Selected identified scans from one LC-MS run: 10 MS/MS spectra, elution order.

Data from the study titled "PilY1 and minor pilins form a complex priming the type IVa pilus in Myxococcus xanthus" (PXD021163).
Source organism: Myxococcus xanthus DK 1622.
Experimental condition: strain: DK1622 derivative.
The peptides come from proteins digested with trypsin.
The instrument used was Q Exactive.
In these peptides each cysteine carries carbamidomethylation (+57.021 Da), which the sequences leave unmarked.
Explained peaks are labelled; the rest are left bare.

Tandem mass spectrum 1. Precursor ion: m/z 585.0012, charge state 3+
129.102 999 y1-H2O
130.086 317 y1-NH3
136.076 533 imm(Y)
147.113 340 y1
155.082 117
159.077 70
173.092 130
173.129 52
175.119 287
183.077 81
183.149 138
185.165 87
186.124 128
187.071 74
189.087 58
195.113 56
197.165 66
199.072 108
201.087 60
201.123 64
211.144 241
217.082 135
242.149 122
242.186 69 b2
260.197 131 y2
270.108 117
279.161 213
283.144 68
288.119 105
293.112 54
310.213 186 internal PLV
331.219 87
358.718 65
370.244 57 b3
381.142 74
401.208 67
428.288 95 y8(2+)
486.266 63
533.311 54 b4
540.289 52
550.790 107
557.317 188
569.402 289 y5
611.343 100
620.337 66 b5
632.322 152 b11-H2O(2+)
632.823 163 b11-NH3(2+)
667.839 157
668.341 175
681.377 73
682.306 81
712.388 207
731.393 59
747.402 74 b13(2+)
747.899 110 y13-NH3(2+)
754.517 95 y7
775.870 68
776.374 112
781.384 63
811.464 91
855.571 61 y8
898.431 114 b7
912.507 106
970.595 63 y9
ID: KLQYSYDTGKPLVIK - 0.99
Modifications: none
Bonds covered: 10 of 14
Observed mass: 1751.982 Da

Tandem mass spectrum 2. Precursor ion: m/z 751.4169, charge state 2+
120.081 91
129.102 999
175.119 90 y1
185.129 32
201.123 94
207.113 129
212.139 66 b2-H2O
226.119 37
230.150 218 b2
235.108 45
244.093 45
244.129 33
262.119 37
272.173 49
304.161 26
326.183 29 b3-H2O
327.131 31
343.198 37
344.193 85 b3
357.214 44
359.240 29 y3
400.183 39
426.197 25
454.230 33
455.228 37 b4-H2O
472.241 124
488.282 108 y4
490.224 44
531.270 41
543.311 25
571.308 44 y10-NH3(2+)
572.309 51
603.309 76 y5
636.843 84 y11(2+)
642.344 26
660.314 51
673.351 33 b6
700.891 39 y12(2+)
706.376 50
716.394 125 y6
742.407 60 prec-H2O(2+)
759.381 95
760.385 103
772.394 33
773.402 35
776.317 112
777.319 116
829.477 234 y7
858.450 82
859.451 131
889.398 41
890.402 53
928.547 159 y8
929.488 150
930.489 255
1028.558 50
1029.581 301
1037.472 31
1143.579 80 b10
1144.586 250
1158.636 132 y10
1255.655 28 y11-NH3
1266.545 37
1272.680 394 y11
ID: TKNETVILDEIAR - 0.99
Modifications: none
Bonds covered: 10 of 12
Observed mass: 1500.819 Da
Probably co-isolated: DLKDVAVVEQMPR (2+), giving y2 272.173, b3 357.214, b4 472.241, y4 531.270, b6 642.344, y5 660.314, y6 759.381, y7 858.450, y8 929.488, y9 1028.558

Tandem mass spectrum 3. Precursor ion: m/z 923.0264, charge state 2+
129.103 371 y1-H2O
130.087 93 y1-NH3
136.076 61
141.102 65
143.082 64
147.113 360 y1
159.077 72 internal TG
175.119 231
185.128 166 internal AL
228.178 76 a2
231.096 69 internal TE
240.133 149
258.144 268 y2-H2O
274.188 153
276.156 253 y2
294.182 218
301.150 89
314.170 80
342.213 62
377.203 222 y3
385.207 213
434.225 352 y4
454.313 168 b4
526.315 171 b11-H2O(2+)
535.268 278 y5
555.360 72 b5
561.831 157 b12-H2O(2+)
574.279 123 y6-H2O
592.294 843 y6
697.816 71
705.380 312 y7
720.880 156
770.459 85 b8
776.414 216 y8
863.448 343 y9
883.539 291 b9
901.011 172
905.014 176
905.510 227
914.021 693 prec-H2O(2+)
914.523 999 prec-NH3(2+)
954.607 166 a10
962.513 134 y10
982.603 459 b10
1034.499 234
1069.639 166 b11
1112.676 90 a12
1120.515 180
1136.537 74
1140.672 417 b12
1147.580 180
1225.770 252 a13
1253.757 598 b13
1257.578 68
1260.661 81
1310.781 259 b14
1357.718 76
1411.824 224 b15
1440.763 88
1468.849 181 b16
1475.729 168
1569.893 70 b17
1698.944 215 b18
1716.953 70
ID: RVVVTGTGLVSALGTGTEK - 0.99
Modifications: none
Bonds covered: 13 of 18
Observed mass: 1844.038 Da

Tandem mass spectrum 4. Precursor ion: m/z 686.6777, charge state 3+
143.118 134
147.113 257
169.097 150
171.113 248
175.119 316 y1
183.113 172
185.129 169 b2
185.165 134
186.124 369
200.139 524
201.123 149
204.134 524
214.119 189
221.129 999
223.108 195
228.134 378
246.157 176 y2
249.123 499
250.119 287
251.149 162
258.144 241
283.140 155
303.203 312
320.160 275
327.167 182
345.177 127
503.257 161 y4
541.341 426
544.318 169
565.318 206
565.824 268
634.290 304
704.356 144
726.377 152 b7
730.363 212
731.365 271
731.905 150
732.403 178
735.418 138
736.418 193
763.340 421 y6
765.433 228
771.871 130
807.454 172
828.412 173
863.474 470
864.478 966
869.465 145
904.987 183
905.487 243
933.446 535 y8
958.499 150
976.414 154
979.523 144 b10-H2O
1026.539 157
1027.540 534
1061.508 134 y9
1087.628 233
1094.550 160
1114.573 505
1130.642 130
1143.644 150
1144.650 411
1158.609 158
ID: LAAQNVEVATQGLEMQEAR - 0.90
Modifications: none
Bonds covered: 8 of 18
Observed mass: 2057.011 Da

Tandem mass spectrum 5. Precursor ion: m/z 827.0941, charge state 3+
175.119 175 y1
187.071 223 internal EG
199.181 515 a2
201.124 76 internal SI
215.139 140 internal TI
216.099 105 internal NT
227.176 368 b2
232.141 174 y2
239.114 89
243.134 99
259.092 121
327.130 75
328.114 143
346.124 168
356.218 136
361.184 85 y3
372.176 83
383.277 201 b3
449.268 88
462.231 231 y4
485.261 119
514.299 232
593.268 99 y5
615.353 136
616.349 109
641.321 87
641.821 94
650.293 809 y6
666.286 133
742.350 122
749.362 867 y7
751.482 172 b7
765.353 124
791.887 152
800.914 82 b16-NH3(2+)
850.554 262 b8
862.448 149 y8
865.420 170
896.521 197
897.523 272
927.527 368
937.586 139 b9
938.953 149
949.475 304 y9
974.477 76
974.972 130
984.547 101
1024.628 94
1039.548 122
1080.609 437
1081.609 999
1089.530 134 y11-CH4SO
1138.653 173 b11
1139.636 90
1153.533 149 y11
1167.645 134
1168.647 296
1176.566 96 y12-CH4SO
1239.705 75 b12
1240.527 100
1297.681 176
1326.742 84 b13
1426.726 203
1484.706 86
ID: LIRPGTIVSSNTSGM(+15.99)SIVGMTEGR - 0.99
Modifications: oxidation on M15
Bonds covered: 17 of 23
Observed mass: 2478.260 Da
Probably co-isolated: LIEESPSPALTPELR (2+), giving b3 356.218, b4 485.261, y4 514.299, y8 896.521, y10 1080.609, y11 1167.645

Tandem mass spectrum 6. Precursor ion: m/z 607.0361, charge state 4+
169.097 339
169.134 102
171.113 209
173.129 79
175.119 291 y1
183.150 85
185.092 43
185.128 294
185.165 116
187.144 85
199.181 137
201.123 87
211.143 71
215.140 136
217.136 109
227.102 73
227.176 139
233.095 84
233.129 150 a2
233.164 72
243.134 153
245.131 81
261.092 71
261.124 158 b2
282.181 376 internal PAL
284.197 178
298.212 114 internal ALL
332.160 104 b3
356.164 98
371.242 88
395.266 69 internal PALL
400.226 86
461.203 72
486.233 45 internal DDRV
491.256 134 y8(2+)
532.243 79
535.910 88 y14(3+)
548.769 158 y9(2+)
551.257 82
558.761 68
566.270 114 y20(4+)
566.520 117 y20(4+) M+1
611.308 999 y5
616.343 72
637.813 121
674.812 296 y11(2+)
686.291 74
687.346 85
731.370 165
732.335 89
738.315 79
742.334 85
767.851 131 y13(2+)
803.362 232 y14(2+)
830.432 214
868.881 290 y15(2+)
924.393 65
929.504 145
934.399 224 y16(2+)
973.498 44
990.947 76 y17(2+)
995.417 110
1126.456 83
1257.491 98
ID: YPALLMMAADHDDRVDPMHAR - 0.99
Modifications: none
Bonds covered: 13 of 20
Observed mass: 2424.115 Da

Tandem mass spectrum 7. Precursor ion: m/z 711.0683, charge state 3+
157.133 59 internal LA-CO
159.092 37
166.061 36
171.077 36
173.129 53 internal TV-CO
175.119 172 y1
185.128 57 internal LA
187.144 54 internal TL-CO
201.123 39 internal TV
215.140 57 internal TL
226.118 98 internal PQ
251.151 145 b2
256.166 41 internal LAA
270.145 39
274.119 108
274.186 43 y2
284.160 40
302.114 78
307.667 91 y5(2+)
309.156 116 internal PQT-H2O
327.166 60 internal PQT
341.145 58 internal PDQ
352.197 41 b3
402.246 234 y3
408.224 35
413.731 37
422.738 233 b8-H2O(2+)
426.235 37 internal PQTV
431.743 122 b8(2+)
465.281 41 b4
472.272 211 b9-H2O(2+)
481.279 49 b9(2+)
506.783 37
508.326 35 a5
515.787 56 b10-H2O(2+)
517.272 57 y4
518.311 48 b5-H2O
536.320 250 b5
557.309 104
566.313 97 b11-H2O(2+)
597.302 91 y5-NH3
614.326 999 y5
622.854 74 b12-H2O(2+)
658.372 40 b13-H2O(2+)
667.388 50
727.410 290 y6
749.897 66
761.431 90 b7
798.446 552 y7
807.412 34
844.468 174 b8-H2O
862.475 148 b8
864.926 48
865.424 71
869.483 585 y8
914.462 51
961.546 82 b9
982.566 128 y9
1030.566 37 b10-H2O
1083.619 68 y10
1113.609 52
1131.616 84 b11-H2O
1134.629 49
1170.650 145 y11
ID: IHTLAPQTVSTLAAIPDQVR - 0.99
Modifications: none
Bonds covered: 17 of 19
Observed mass: 2130.183 Da

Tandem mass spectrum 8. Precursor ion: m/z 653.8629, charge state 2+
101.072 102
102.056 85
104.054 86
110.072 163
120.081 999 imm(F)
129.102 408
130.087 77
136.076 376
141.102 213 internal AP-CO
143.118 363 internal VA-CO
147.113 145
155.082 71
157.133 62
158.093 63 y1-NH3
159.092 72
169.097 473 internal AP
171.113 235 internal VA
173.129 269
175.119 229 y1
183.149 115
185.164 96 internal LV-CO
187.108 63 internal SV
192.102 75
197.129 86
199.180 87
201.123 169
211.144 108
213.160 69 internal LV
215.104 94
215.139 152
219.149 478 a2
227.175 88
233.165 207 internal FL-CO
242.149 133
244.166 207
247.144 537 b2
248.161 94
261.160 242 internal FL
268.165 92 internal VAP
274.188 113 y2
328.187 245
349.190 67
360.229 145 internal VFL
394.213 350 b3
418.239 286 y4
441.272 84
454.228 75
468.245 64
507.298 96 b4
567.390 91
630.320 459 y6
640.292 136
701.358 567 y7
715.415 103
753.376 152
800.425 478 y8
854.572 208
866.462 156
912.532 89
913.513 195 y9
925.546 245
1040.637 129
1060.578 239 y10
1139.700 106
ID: FVFLVAPDGSVR - 0.99
Modifications: none
Bonds covered: 8 of 11
Observed mass: 1305.711 Da

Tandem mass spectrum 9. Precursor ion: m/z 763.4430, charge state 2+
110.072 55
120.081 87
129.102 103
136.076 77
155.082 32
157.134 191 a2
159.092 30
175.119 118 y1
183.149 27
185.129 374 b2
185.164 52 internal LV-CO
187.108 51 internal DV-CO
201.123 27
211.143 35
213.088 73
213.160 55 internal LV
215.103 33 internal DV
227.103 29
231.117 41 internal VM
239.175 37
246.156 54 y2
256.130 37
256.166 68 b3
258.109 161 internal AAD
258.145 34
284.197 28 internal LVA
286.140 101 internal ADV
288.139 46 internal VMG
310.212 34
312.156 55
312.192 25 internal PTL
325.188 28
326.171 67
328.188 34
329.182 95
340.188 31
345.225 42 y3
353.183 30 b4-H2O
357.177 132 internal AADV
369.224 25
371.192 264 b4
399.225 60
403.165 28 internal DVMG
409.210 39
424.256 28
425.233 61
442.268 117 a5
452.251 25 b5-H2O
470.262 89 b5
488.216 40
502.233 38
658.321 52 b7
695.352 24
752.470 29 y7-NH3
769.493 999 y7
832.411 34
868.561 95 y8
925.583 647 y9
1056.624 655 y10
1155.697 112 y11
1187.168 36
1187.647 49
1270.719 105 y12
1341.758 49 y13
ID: LAADVMGVPTLLVAR - 0.99
Modifications: none
Bonds covered: 10 of 14
Observed mass: 1524.871 Da

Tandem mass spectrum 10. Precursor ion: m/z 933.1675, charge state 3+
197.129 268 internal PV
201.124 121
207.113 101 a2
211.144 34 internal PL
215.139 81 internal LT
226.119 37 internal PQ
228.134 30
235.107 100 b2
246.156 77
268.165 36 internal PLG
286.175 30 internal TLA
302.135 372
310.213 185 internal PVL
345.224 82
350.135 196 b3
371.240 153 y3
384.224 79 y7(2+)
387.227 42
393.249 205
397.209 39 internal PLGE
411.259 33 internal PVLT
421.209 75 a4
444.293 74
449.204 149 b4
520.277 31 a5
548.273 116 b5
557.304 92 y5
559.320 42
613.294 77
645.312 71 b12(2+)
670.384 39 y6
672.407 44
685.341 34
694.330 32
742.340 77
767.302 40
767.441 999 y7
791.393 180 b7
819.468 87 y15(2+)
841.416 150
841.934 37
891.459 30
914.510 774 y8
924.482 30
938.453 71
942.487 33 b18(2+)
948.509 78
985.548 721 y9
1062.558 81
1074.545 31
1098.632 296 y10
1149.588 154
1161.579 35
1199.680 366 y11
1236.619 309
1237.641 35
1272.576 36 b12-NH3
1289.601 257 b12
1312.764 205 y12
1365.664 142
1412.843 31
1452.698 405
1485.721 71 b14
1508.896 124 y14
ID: YADVVKDPQGSEPVLTLAFPLGEPVR - 0.99
Modifications: none
Bonds covered: 16 of 25
Observed mass: 2796.481 Da
Probably co-isolated: SVDISESSNEFLDVVAR (2+), giving y2 246.156, b3 302.135, y3 345.224, y4 444.293, y5 559.320, y6 672.407, y8 948.509, y9 1062.558, y10 1149.588, y11 1236.619, y12 1365.664, y13 1452.698